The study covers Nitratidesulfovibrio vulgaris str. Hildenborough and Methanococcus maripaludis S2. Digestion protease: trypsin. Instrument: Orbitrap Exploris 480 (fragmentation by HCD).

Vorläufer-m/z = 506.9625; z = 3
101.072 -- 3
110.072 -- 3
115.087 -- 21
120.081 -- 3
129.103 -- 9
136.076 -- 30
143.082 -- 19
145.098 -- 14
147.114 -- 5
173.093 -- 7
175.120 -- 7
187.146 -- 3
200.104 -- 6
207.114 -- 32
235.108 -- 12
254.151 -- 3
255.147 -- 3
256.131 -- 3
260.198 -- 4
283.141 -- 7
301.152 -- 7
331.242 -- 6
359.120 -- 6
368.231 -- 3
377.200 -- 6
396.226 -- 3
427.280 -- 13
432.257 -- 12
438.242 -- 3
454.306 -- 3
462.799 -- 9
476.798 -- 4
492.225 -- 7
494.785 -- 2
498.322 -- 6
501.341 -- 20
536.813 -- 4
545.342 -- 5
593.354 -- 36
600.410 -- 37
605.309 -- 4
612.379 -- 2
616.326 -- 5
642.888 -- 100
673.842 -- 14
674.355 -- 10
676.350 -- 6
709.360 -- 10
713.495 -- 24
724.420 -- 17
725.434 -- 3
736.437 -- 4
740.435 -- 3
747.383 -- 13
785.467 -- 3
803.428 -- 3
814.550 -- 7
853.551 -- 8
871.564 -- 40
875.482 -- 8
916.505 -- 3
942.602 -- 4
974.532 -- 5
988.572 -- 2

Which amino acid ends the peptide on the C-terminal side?
Arginine, written R.

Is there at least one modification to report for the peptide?
No, none.

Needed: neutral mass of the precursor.
By the relation M = (m/z − 1.00728) × 3, M is 1517.866 Da.

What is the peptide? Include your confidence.
- AYVLRIEEITGVR [confident, 99%]

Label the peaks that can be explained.
642.888 is y11++ | 593.354 is y10++ | 207.114 is a2 | 136.076 is immonium Y | 724.420 is y12++ | 235.108 is b2 | 432.257 is y4 | 175.120 is y1 | 974.532 is b8 | 545.342 is y5 | 536.813 is y9++ | 916.505 is y8 | 803.428 is y7
Further peaks fit a co-eluting peptide: TADNEIKAAIDAMR (3+, m/z 506.93): 173.093 is b2 | 377.200 is y3 | 492.225 is y4 | 605.309 is y5 | 676.350 is y6 | 747.383 is y7 | 875.482 is y8